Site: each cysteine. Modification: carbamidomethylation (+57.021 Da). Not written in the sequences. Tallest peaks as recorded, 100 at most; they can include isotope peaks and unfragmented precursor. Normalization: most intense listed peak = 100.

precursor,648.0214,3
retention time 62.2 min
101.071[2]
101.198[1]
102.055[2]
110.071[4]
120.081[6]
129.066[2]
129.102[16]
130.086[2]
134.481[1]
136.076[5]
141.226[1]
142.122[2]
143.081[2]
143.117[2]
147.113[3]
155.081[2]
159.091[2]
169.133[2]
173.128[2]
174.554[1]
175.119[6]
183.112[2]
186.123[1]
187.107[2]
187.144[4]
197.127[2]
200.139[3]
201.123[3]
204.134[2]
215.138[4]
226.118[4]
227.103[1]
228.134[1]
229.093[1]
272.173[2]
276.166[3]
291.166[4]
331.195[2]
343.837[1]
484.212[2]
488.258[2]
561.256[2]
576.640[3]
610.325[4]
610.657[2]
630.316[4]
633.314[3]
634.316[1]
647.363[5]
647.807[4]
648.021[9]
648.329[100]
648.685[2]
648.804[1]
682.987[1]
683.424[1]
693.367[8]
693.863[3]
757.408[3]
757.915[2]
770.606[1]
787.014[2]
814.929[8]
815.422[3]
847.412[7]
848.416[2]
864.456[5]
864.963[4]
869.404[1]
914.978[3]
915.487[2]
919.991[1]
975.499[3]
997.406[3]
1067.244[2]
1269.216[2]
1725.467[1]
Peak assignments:
- y1, 175.119
- y2, 276.166
- y5, 633.314
- y7, 847.412
- y8, 975.499
- y8++, 488.258
- y12++, 693.367
- y13++, 757.408
- y14++, 814.929
- y15++, 864.456
- y15+++, 576.640
- y16++, 914.978
- y16+++, 610.325
- b2, 215.138
- b2-H2O, 197.127
- a2, 187.144
- prec+++, 648.021
- imm(E), 102.055
- y16+++ iso1, 610.657
- y5 iso1, 634.316
- y12++ iso1, 693.863
- y13++ iso1, 757.915
- y7 iso1, 848.416
- y15++ iso1, 864.963
- y16++ iso1, 915.487
Peptide: LTVDKPELAKDVEVETR
Confidence: 0.99
Modifications: none
Formula: C84H144N22O30
Error: +0.3 ppm
Matched intensity: 29%
Bonds covered: 10 of 16
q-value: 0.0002
From protein: SEC7 domain-containing protein (AXG93_2637s1050, A0A176VEI4)
Residues: 1826-1842
Organism: Marchantia polymorpha
Measured neutral mass: 1941.042 Da

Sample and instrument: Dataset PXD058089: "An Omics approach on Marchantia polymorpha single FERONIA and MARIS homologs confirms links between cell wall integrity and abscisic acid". Sampled organism(s): Marchantia polymorpha. Sample conditions: run type: fraction series; material: thallus with rhizoids; pooled conditions: Tak-1, Tak-2, Mpfer-1, Mpmri-1; extract: strong cation exchange fractionation; fraction: SCX fraction 8. Protease: trypsin. Fragmentation was carried out by HCD, with Q Exactive Plus as the instrument.